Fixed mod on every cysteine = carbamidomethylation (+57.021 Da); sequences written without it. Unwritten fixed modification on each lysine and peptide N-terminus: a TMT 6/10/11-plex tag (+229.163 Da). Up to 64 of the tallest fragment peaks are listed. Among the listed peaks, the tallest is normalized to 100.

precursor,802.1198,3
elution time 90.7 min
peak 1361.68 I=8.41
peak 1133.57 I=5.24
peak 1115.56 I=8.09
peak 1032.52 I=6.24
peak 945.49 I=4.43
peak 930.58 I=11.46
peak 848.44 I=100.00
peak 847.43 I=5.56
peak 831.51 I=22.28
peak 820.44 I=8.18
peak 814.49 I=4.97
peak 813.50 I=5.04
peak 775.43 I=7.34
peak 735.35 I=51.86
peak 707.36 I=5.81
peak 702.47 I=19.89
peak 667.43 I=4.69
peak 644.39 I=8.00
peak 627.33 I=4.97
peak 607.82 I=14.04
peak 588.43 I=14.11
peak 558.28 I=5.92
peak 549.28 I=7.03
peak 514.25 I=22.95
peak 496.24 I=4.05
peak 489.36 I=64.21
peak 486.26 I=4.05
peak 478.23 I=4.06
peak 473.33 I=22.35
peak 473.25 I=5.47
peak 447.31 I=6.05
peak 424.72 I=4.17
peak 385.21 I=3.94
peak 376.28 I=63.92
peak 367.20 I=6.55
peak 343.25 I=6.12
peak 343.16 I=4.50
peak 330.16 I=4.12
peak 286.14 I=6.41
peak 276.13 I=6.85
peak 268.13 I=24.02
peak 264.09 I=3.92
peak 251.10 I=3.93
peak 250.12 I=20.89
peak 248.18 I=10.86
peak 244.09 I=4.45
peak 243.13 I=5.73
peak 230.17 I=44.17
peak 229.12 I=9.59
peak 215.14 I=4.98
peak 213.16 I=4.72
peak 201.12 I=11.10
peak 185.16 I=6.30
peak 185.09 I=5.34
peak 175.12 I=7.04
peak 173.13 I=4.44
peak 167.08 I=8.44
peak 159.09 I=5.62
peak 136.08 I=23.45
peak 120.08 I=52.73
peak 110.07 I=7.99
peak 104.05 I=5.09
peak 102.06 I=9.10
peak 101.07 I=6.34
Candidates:
- SMTGEIPSTVELVENVLK, probability 0.99
Modifications: only the fixed ones; Theoretical neutral mass: 2403.3337 Da; Precursor error: +1.6 ppm; Share of listed intensity explained: 69%; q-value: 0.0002; Protein: Si:ch73-22o12.1 (si:ch73-22o12.1, I3K5Q3); Residues: 288-305; Organism: Oreochromis niloticus; Order not shown by the fragments: S1-E5, V10-E11
Fragment annotation: 848.44 is b6; 489.36 is y2; 376.28 is y1; 735.35 is b5; 230.17 is cleaved tag; 268.13 is int(PST-H2O); 514.25 is int(PSTVE); 831.51 is y5; 702.47 is y4; 588.43 is y3; 930.58 is y6; 201.12 is int(TV); 229.12 is int(VE); 102.06 is E immonium; 167.08 is int(PS-H2O); 1361.68 is b11; 820.44 is a6; 1115.56 is b9-H2O; 286.14 is int(PST); 185.16 is int(LV-CO); 1032.52 is b8; 707.36 is a5; 243.13 is int(EI); 185.09 is int(PS); 1133.57 is b9; 104.05 is M immonium; 813.50 is y5-H2O; 215.14 is int(EI-CO); 627.33 is int(PSTVEL); 814.49 is y5-NH3; 213.16 is int(LV); 343.16 is int(VEN); 244.09 is int(EN); 173.13 is int(TV-CO); 945.49 is b7; 330.16 is int(TVE); 385.21 is int(PSTV)

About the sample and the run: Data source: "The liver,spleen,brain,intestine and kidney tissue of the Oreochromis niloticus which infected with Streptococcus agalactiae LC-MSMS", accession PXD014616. The sample material stems from Oreochromis niloticus niloticus. Sample conditions: fraction: 10. The proteins had been digested by trypsin. Which instrument and fragmentation? Q Exactive and HCD.